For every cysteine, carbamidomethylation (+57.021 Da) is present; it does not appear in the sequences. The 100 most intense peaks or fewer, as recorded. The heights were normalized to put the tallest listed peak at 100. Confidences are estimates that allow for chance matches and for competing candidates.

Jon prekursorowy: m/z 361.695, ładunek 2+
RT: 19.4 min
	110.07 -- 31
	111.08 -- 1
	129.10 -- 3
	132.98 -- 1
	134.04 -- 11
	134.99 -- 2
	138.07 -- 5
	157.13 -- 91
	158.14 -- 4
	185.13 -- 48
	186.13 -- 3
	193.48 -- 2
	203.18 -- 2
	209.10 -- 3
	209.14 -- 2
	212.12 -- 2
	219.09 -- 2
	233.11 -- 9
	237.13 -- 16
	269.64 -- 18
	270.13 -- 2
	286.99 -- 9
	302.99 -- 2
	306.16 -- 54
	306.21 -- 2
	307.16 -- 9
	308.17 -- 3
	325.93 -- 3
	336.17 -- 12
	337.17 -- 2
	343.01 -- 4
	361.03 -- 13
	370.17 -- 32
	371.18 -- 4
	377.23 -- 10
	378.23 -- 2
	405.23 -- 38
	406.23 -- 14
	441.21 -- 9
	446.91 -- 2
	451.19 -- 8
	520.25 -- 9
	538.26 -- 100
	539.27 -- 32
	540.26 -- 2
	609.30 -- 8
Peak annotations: 538.26 y5, 157.13 a2, 306.16 int PAH, 185.13 b2, 405.23 int PAHV, 539.27 y5 M+1, 370.17 y3, 110.07 Imm-H, 269.64 y5++, 237.13 int HV, 406.23 int PAHV M+1, 134.04 y1, 441.21 y4, 233.11 y2, 307.16 int PAH M+1, 520.25 y5-H2O, 609.30 y6, 158.14 a2 M+1, 371.18 y3 M+1, 209.10 int AH, 186.13 b2 M+1, 308.17 int AHV, 209.14 int HV-CO, 270.13 y5++ M+1, 111.08 Imm-H M+1
Best candidate: LAPAHVD (firm, 99%)
Modified residues: none | Molecular formula: C32H51N9O10 | Calculated mass: 721.3759 Da | Intensity explained: 86% | Organism: Homo sapiens | Neutral mass: 721.375 Da | Residues whose order the peaks leave open: none

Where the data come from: The sample analysed here came from Homo sapiens. The fragmentation method was HCD.